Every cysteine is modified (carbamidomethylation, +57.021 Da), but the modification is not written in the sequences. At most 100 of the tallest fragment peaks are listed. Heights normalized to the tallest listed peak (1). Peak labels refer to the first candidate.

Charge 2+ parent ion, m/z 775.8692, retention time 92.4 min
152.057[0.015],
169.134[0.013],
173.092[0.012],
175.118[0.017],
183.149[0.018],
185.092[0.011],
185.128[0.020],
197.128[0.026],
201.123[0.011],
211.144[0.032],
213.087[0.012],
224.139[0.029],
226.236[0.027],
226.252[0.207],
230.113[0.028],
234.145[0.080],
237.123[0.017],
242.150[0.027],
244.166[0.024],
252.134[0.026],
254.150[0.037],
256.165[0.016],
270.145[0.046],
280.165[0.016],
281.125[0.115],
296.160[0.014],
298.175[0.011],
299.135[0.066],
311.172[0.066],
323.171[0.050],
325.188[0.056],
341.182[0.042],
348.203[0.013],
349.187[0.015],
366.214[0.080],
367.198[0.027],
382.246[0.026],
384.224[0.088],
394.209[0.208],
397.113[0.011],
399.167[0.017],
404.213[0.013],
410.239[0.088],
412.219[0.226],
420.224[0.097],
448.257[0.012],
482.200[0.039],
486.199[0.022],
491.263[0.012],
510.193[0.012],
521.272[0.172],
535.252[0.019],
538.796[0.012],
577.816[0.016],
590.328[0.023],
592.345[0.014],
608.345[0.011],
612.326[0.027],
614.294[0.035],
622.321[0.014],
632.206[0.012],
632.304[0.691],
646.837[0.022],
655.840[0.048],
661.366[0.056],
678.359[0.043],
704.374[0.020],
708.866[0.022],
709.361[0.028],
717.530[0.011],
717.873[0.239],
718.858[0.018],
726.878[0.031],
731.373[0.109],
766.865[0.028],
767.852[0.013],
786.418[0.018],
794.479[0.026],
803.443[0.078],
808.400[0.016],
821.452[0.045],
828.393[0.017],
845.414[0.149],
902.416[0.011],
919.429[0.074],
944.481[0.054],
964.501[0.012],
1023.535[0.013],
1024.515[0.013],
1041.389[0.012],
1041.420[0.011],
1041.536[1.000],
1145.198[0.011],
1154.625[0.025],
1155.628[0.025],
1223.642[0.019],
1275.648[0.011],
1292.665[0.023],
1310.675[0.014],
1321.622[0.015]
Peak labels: 234.145 y2 +SK, 420.224 y3 +W, 535.252 y4 +D, 632.304 y5 +P, 731.373 y6 +V, 845.414 y7 +N, 944.481 y8 +V, 1041.536 y9 +P, 521.272 y9++, 1154.625 y10 +L, 577.816 y10++, 1321.622 y11 +S(ph), 230.113 b3 +AAS, 397.113 b4 +S(ph), 510.193 b5 +L, 919.429 b9, 614.294 y5-H2O, 828.393 y7-NH3, 1023.535 y9-H2O, 1024.515 y9-NH3, 1223.642 y11-H3PO4, 612.326 y11-H3PO4++, 1310.675 y12-H3PO4, 655.840 y12-H3PO4++, 299.135 b4-H3PO4, 412.219 b5-H3PO4, 608.345 b7-H3PO4, 821.452 b9-H3PO4, 482.200 a5, 726.878 p-H3PO4++, 766.865 p-H2O++, 169.134 internal PV-CO, 183.149 internal LP-CO, 185.092 internal PD-CO, 197.128 internal PV, 211.144 internal LP, 213.087 internal PD, 311.172 internal PVN, 399.167 internal PDW, 410.239 internal PVNV, 486.199 internal PDWS, 622.321 internal PVNVPD, 1155.628 y10 M+1
Possible peptides:
1) AASS(ph)LPVNVPDWSK (near certain, 99%)
Mods: phosphorylation on S4
Chemical formula: C66H104N17O24P
Precursor error: +3.9 ppm
Explained intensity: 63%
Bond coverage: 10 of 13
Order not shown by the fragments: A1-S3, S13-K14

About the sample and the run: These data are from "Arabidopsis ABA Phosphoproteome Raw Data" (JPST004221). Sample from Arabidopsis thaliana. The peptides come from proteins digested with trypsin. Run on Q Exactive, fragmented with HCD.